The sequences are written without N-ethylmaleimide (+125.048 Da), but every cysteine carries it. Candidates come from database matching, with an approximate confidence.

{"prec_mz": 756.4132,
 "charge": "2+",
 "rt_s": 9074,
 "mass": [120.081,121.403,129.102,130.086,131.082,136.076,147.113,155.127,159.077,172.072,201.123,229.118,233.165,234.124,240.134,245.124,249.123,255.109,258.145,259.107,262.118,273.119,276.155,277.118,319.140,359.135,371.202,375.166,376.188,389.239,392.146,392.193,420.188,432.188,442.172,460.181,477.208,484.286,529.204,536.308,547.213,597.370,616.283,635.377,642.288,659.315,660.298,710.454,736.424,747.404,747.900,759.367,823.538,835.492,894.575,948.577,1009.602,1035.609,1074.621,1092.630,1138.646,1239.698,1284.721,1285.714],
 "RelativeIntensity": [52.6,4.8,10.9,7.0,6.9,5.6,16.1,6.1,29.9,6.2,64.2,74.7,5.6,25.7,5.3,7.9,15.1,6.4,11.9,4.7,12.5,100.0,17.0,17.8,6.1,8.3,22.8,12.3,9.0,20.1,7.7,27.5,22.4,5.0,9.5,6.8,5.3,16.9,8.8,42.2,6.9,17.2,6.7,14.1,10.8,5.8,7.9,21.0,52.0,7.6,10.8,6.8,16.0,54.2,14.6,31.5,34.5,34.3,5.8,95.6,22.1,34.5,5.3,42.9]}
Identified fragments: F immonium = 120.081, y1-H2O = 129.102, y1-NH3 = 130.086, a2 = 131.082, y1 = 147.113, b2 = 159.077, GN internal = 172.072, SL internal = 201.123, NF-CO internal = 234.124, a3 = 245.124, b3-H2O = 255.109, y2-H2O = 258.145, NF internal = 262.118, b3 = 273.119, y2 = 276.155, GNF internal = 319.140, y3 = 389.239, a4 = 392.193, b4 = 420.188, b5-NH3 = 460.181, b5 = 477.208, y4 = 536.308, b6-NH3 = 547.213, y5 = 635.377, b7-H2O = 659.315, b7-NH3 = 660.298, y6 = 736.424, parent-H2O^2 = 747.404, parent-NH3^2 = 747.900, b8-NH3 = 759.367, y7 = 835.492, y8 = 948.577, y9 = 1035.609, y10-H2O = 1074.621, y10 = 1092.630, y11 = 1239.698
Proposed peptide: TGNFGSLVTVFLEK
Reliability: confident, 99%
Other possibilities: none found
Modifications: none
Molecular formula: C70H110N16O21
Monoisotopic mass: 1510.8031 Da
Precursor mass error: +5.8 ppm
Matched intensity: 67%
Cleavages seen: 12 of 13
Source protein: Dymeclin (CG8230, Q7KNA0)
Observed mass: 1510.812 Da

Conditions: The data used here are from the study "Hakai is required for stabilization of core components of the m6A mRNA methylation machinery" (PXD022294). Sample from Drosophila melanogaster. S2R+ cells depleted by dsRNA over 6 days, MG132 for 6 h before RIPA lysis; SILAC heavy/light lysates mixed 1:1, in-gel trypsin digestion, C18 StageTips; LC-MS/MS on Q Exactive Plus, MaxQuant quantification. Sample conditions: strain: S2R+; material: cells; silac mix: Hakai knockdown (heavy) vs lacZ control knockdown (light), forward. The protein sample was treated with trypsin for digestion. MS instrument: Q Exactive Plus | fragmentation: HCD.